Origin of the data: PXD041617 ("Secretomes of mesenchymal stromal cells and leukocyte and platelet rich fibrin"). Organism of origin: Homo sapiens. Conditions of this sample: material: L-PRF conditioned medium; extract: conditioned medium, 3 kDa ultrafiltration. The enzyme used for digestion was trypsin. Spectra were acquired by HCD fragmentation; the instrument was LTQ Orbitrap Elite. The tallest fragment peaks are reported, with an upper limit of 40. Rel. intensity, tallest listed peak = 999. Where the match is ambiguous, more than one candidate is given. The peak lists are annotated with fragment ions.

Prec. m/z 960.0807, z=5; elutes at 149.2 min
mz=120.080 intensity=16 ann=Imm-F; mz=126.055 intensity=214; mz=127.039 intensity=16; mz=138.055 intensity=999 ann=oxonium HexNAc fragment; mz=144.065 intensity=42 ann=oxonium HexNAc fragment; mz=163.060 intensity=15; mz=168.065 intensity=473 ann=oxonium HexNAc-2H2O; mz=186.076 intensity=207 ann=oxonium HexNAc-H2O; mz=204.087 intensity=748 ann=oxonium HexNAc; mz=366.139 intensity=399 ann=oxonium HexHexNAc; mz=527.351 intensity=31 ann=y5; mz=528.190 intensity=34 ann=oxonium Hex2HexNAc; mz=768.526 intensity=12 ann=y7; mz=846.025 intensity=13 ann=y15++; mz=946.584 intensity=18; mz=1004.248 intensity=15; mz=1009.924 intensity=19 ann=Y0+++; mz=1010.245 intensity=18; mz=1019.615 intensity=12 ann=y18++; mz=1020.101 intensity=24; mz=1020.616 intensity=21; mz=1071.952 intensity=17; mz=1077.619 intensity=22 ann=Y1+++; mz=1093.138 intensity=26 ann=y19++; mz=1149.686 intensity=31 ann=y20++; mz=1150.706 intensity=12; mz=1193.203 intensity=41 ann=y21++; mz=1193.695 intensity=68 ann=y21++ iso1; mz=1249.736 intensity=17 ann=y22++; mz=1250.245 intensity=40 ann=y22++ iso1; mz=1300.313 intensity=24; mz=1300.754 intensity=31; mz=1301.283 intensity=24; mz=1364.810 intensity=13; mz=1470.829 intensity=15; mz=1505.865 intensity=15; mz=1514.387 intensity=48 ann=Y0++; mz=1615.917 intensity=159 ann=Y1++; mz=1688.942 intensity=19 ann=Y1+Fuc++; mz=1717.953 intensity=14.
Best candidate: VSN[Glycan:HexNAc4Hex5Fuc1]QTLSLFFTVLQDVPVRDLKPAIVK
Match confidence: fairly high, 90%
Mods: an N-glycan of composition HexNAc4Hex5Fuc1 on N3; Molecular formula: C208H343N39O88; Calculated mass: 4795.3564 Da; Mass error: +2.2 ppm; Bond coverage: 8 of 26; Organism: Homo sapiens; Order not fixed by the main ion series: V1-T5, F10-V12, L13-D20, L21-K22, P23-K27